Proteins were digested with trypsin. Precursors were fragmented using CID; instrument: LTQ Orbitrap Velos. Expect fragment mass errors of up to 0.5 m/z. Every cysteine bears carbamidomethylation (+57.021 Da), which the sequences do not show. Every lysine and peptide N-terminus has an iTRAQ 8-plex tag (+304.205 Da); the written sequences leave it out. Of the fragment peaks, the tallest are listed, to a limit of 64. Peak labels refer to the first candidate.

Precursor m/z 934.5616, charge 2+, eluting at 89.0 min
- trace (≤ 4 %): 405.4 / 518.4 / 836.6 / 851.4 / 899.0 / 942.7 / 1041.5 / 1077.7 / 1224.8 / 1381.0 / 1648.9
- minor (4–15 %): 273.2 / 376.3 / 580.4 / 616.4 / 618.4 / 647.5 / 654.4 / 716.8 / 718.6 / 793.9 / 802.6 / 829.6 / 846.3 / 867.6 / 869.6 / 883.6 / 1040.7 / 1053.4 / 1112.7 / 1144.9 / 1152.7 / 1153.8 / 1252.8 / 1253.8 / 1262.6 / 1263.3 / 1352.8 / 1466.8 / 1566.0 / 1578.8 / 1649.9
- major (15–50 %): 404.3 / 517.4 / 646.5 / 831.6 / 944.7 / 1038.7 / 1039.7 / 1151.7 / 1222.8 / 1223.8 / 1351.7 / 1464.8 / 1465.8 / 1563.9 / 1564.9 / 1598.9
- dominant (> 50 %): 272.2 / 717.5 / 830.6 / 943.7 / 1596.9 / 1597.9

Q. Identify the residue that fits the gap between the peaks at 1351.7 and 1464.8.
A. The gap equals 113.1 and corresponds to leucine or isoleucine (L/I), which has a residue mass of 113.1.

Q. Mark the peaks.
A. 272.2 y2 +PR; 616.4 y5 +QTD; 1038.7 y9; 1151.7 y10 +I; 1222.8 y11 +A; 1351.7 y12 +E; 1464.8 y13 +L; 404.3 b1 +V; 517.4 b2 +L; 646.5 b3 +E; 717.5 b4 +A; 830.6 b5 +I; 943.7 b6 +L; 1040.7 b7 +P; 1153.8 b8 +L; 1252.8 b9 +V; 1381.0 b10 +Q; 1596.9 b12 +TD; 376.3 a1; 618.4 a3; 802.6 a5; 405.4 b1+i; 518.4 b2+i; 647.5 b3+i; 718.6 b4+i; 831.6 b5+i; 944.7 b6+i; 1039.7 y9+i; 1041.5 b7+i; 1152.7 y10+i; 1223.8 y11+i; 1352.8 y12+i; 1465.8 y13+i; 1597.9 b12+i

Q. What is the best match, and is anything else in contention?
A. VLEAILPLVQTDPR, 0.99

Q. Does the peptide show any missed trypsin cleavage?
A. None.

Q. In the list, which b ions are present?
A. b1, b2, b3, b4, b5, b6, b7, b8, b9, b10 and b12.

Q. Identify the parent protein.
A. CRK SH3-binding GNRP (Rapgef1, F1M8L9, Rattus norvegicus), residues 148 to 161; it is shared, with other genes numbering 1.

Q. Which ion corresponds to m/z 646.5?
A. m/z 646.5 represents b3, namely the first 3 residues (VLE), charge 1+.